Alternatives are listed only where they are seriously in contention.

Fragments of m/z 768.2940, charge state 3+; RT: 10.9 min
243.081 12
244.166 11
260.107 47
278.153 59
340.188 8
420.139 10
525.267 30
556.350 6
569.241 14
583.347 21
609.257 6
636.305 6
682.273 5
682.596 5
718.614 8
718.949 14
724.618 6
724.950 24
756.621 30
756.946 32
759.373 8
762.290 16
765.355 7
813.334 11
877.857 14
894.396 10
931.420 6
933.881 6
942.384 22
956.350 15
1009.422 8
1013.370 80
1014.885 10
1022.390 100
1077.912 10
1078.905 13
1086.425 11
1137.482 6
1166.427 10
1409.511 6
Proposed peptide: MQC[Carbamidomethyl]EEGRC[Carbamidomethyl]DGADEEKDDMK (0.99)
Modifications: carbamidomethylation on C3 and carbamidomethylation on C8
Molecular formula: C86H139N27O39S4
Calculated monoisotopic mass: 2301.8606 Da
Mass error: -0.2 ppm
Matched intensity: 67%
Cleavages seen: 12 of 18
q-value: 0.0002
Fragment matches:
243.081 12 b2-NH3
244.166 11 ?
260.107 47 b2
278.153 59 y2
340.188 8 ?
420.139 10 b3
525.267 30 ?
556.350 6 ?
569.241 14 y10^2
583.347 21 ?
609.257 6 ?
636.305 6 y5
682.273 5 ?
682.596 5 ?
718.614 8 ?
718.949 14 ?
724.618 6 y18^3
724.950 24 ?
756.621 30 ?
756.946 32 ?
759.373 8 ?
762.290 16 p-H2O^3
765.355 7 y6
813.334 11 y14^2
877.857 14 y15^2
894.396 10 y7
931.420 6 ?
933.881 6 y16-NH3^2
942.384 22 y16^2
956.350 15 ?
1009.422 8 y8
1013.370 80 b17^2
1014.885 10 ?
1022.390 100 y17^2
1077.912 10 y18-NH3^2
1078.905 13 b18^2
1086.425 11 y18^2
1137.482 6 y10
1166.427 10 b9
1409.511 6 b12

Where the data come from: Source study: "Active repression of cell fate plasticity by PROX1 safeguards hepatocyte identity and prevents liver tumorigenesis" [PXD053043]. The material is from Mus musculus. Conditions of this sample: strain: C57BL/6N; extract: nuclear lysate immunoprecipitation. Digestion was done with trypsin. Data were collected with HCD fragmentation on Orbitrap Exploris 480.